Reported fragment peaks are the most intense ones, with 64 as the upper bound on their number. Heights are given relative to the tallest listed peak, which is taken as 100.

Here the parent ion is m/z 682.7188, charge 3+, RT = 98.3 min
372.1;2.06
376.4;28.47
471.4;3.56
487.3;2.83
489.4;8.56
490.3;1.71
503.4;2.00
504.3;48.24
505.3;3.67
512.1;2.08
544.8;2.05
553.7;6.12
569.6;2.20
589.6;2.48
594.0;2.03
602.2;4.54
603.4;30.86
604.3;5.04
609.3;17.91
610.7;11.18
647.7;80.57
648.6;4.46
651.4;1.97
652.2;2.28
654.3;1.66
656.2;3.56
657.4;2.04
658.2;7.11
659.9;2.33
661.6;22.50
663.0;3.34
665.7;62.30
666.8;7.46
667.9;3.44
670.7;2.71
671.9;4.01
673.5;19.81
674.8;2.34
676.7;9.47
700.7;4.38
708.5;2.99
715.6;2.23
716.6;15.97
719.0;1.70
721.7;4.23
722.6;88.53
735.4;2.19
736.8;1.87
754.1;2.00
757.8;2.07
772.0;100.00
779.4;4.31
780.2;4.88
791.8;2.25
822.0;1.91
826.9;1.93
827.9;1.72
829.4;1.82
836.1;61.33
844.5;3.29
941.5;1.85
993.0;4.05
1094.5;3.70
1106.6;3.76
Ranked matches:
1. (+229.16)-HFPGEFGSEILVQK(+229.16) (confidence 0.99)
Mods: a TMT 6/10/11-plex tag on the N-terminus and a TMT 6/10/11-plex tag on K14
Matched intensity: 64%
Backbone bonds with an ion: 6 of 13
Protein match: Deubiquitinating protein VCPIP1 (Vcpip1, Q8CDG3)
Location: 632-645
Taxon: Mus musculus
Observed mass: 2045.135 Da
Residues whose order the peaks leave open: H1-S8
Fragment annotation: 376.4: y1 | 487.3: y2-NH3 | 504.3: y2 | 505.3: y2 M+1 | 544.8: b8²⁺ | 603.4: y3 | 604.3: y3 M+1 | 609.3: b9²⁺ | 665.7: b10²⁺ | 676.7: p-H2O³⁺ | 716.6: y4 | 722.6: b11²⁺ | 772.0: b12²⁺ | 779.4: b5-H2O | 836.1: b13²⁺

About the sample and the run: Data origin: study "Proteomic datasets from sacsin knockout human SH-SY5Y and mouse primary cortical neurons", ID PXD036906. The sample was sourced from Mus musculus. Proteins were cut into peptides with trypsin. Fragmentation = CID. Fragment tolerance: 0.5 m/z.